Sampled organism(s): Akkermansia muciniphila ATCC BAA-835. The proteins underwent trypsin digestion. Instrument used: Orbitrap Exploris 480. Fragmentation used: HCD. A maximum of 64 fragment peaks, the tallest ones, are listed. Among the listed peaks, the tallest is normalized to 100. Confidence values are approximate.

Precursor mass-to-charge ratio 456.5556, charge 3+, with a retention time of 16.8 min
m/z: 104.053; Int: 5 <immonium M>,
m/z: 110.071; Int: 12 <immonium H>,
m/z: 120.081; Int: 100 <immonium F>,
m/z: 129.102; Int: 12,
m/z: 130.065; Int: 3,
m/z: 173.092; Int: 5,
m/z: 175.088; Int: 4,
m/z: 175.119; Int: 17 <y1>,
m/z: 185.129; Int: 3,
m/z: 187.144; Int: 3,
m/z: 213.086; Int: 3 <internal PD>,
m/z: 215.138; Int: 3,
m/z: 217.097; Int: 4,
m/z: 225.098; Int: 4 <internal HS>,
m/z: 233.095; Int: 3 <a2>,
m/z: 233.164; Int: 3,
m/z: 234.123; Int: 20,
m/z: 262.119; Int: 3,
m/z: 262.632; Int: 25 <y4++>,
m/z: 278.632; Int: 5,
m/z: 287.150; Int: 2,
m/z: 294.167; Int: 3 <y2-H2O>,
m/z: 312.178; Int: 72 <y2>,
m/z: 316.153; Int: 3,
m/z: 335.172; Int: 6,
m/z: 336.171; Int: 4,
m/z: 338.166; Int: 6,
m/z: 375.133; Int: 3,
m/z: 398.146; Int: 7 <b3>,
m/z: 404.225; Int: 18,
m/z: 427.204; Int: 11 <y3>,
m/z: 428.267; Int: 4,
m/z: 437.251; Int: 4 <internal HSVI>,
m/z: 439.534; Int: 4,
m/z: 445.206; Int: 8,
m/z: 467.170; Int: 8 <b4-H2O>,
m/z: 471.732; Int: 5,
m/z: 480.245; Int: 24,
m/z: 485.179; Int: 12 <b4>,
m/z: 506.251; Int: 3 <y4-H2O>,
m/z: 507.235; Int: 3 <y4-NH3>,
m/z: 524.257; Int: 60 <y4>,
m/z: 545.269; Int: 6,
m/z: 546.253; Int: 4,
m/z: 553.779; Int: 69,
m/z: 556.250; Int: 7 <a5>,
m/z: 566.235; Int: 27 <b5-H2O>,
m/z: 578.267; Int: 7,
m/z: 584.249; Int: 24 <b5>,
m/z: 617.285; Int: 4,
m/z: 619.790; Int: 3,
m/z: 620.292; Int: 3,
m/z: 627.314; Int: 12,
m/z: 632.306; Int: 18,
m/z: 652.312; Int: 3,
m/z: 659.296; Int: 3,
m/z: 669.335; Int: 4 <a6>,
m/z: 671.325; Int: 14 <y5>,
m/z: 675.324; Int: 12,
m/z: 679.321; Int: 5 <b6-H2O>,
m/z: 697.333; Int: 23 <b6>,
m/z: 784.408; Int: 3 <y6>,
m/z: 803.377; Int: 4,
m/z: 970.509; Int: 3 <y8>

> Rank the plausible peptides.
MEHSVIFPDHR, probability 99%